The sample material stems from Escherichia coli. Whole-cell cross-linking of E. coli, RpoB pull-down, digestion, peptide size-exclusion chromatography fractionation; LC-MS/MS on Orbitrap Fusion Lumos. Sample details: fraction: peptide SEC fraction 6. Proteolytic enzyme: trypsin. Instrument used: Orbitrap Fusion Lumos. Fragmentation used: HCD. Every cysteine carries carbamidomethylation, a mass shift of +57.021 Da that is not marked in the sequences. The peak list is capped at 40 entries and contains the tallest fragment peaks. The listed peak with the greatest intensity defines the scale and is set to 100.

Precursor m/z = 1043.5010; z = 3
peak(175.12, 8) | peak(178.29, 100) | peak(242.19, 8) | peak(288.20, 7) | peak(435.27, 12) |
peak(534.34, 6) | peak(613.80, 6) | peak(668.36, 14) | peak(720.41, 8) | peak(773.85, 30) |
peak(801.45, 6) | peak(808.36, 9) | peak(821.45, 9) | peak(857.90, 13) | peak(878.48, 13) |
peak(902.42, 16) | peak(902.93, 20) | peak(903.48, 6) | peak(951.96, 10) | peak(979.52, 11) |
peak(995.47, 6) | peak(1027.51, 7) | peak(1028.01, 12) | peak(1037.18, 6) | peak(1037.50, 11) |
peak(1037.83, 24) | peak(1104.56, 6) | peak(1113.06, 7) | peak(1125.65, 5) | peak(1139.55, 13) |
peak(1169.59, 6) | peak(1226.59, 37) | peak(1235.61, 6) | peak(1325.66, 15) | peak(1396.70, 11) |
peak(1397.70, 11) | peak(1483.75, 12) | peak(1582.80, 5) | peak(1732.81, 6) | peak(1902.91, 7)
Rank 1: VGDSPLVGAGCYANNASVAVSCTGTGEVFIR, probability 0.90
Modifications: only the fixed ones
Intensity explained: 44%
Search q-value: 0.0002
Observed mass: 3127.481 Da
Residues the ladder does not order: V1-V7, G8-A16, S17-V18, G26-E27
Interpreted peaks: 175.12 y1+, 288.20 y2+, 435.27 y3+, 534.34 y4+, 613.80 y11++, 668.36 b7+, 720.41 y6+, 821.45 y7+, 878.48 y8+, 979.52 y9+, 1037.50 precursor-H2O+++, 1037.83 precursor-NH3+++, 1139.55 y10+, 1226.59 y11+, 1325.66 y12+, 1396.70 y13+, 1397.70 y13+ isotope, 1582.80 y15+, 1732.81 b18+, 1902.91 b20+